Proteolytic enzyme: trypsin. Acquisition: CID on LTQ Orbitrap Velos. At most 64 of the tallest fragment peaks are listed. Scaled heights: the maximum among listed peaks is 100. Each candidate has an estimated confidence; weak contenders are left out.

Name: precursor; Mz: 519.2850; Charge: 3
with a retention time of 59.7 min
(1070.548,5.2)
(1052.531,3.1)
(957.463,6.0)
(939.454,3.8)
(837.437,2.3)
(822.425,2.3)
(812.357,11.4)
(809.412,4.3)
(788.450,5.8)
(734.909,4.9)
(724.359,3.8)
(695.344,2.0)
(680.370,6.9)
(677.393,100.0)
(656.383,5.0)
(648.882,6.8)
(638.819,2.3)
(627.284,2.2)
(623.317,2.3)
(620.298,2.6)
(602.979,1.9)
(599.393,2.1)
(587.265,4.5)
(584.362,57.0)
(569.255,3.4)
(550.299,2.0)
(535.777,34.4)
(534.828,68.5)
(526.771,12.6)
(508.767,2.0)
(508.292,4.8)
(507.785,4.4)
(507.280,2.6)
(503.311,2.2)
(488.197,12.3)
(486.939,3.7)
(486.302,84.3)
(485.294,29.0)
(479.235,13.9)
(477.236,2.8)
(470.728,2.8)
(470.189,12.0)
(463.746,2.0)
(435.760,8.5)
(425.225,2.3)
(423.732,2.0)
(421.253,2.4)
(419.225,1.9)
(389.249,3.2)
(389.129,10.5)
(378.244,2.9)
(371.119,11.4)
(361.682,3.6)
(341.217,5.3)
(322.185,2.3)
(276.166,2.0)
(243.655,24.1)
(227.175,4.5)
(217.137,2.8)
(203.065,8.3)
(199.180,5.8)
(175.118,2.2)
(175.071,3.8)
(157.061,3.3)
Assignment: SDGQ[Deamidated]VVVDRIPLTR, probability 0.99
Modified residues: deamidation on Q4
Molecular formula: C66H114N20O23
Mass error: -2.2 ppm
Intensity explained: 81%
Cleavages seen: 13 of 13
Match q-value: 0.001
Measured neutral mass: 1554.833 Da
Peak identities: y12^2 (677.393) | y4 (486.302) | y9^2 (534.828) | y10^2 (584.362) | b10^2 (535.777) | y8^2 (485.294) | y4^2 (243.655) | b9^2 (479.235) | b10-18^2 (526.771) | b5 (488.197) | b5-18 (470.189) | b4-18 (371.119) | b4 (389.129) | y7^2 (435.760) | b2 (203.065) | y11^2 (648.882) | b9 (957.463) | b10 (1070.548) | y13^2 (734.909) | b6 (587.265) | b9-18 (939.454) | a2 (175.071) | b6-18 (569.255) | y3 (389.249) | b10-18 (1052.531) | y6^2 (378.244) | y1 (175.118) | y2 (276.166)